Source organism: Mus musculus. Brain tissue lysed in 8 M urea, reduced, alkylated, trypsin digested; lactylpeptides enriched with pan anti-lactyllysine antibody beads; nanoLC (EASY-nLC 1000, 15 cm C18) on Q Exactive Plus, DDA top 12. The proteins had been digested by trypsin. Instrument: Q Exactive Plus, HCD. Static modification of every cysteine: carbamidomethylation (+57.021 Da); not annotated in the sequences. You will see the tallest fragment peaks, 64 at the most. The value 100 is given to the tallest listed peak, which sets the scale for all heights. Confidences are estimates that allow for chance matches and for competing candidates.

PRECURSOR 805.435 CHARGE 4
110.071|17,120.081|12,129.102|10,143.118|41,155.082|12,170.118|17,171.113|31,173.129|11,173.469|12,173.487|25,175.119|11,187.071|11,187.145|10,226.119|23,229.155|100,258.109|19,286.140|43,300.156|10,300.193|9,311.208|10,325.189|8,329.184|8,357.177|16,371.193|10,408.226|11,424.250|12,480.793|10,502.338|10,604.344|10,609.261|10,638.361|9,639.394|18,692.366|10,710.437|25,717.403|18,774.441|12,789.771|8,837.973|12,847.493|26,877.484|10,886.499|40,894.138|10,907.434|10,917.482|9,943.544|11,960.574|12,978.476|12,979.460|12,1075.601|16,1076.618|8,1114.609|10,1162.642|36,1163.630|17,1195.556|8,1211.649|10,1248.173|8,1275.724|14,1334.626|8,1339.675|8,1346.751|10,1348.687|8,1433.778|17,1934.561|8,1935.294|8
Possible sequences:
- VADALANAAGHLDDLPGALSALSDLHAHK(+86.04)LR (prob. 0.90)
Modified residues: hydroxyisobutyrylation on K29 | Chemical formula: C140H228N42O45 | Theoretical neutral mass: 3217.6844 Da | Intensity explained: 59% | Neutral mass: 3217.711 Da | Order not shown by the fragments: V1-A2, L5-A9, G10-H11, L12-D14, G17-L19, K29-L30
Marked peaks:
- b3, 286.140
- a2, 143.118
- y16^2+, 886.499
- y9, 1162.642
- b2, 171.113
- y6, 847.493
- y5, 710.437
- internal PGA, 226.119
- internal ADA, 258.109
- y12^2+, 717.403
- y4, 639.394
- Imm-H, 110.071
- y12, 1433.778
- y8, 1075.601
- b4, 357.177
- y10, 1275.724
- y7, 960.574
- internal PG, 155.082
- y15^2+, 837.973
- y6^2+, 424.250
- y1, 175.119
- internal AD, 187.071
- y7-17, 943.544
- y20^2+, 1114.609
- y22^2+, 1211.649
- y3, 502.338
- y11, 1346.751
- internal ADAL, 371.193
- y7^2+, 480.793
- internal DAL, 300.156
- y16-18^2+, 877.484
- y10^2+, 638.361
- b14, 1334.626
- a4, 329.184